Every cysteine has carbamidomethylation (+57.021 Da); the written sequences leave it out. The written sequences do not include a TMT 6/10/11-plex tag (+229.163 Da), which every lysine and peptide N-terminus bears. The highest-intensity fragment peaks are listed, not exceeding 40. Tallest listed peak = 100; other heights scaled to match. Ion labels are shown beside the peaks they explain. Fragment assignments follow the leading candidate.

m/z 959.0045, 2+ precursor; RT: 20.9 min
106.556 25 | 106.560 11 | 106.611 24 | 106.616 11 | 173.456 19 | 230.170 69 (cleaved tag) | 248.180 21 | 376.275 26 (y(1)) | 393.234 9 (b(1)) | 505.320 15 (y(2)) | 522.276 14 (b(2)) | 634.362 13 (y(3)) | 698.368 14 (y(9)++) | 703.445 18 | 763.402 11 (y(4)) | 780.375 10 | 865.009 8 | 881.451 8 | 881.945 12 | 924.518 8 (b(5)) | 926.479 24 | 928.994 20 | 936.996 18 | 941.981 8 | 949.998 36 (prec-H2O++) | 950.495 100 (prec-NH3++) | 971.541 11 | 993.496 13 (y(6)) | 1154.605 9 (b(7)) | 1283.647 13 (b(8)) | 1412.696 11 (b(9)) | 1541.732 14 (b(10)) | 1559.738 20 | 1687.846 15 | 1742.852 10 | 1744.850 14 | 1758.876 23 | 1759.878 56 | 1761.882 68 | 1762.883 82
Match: YEVFRTEEEEK
Confidence in the match: secure, 99%
Next best: none in contention
Mods: only the fixed ones
Chemical formula: C80[13C]8H135N17[15N]2O28
Precursor error: +0.6 ppm
Matched intensity: 41%
Protein: Ubiquitin carboxyl-terminal hydrolase isozyme L3 (UCHL3, P15374)
Protein positions: 62-72
Species: Homo sapiens
Observed mass: 1915.994 Da
Residues whose order the peaks leave open: V3-R5, T6-E7

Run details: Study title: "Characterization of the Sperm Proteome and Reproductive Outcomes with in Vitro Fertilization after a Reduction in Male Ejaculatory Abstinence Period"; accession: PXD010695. The sample material stems from Homo sapiens. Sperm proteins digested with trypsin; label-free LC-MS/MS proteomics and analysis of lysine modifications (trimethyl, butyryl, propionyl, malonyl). Conditions of this sample: material: sperm from semen; clinical group: normal. Digestion: trypsin. MS/MS on Orbitrap Fusion, fragmentation by HCD.